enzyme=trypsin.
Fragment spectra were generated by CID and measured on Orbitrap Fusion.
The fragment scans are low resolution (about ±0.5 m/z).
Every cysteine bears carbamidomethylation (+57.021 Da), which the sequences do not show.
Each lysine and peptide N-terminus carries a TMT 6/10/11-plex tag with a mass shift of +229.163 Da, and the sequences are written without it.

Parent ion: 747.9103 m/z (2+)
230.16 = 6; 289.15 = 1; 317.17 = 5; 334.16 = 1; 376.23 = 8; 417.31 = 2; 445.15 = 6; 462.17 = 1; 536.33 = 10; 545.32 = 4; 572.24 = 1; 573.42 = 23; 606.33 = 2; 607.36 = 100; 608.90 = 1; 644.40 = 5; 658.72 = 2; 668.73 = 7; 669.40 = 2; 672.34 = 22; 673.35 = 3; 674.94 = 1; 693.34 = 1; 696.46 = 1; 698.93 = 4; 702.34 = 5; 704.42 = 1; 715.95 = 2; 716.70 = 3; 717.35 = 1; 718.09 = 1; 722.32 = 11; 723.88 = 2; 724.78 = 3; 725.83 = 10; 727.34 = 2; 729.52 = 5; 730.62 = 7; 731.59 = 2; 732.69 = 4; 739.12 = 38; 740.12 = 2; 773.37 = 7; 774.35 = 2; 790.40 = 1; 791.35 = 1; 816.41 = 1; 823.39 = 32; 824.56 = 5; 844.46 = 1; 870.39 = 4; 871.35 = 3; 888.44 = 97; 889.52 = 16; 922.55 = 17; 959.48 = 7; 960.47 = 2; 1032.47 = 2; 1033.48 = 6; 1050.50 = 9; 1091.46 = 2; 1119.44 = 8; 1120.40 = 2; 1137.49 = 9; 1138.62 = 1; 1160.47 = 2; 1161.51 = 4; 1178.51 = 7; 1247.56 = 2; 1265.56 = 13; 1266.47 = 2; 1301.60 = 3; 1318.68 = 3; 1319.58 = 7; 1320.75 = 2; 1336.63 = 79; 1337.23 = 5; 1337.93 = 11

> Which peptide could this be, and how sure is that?
* SQQVTDACK	high, 99%

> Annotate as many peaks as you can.
m/z 376.23: y1
m/z 536.33: y2
m/z 607.36: y3
m/z 722.32: y4
m/z 823.39: y5
m/z 922.55: y6
m/z 1050.50: y7
m/z 1178.51: y8
m/z 317.17: b1
m/z 445.15: b2
m/z 573.42: b3
m/z 672.34: b4
m/z 773.37: b5
m/z 888.44: b6
m/z 959.48: b7
m/z 1119.44: b8
m/z 1032.47: y7-H2O
m/z 1033.48: y7-NH3
m/z 1160.47: y8-H2O
m/z 1161.51: y8-NH3
m/z 870.39: b6-H2O
m/z 545.32: a3
m/z 644.40: a4
m/z 739.12: parent-H2O²⁺
m/z 673.35: b4+i
m/z 774.35: b5+i
m/z 824.56: y5+i
m/z 889.52: b6+i
m/z 960.47: b7+i
m/z 1120.40: b8+i

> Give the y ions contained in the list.
y1, y2, y3, y4, y5, y6, y7 and y8.

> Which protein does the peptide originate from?
Fumarate hydratase class I, aerobic (fumA, Q8X4P8), residues 467 to 475.

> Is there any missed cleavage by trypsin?
No, none.

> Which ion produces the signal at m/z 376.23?
m/z 376.23 is y1: the last residue (K), charge 1+.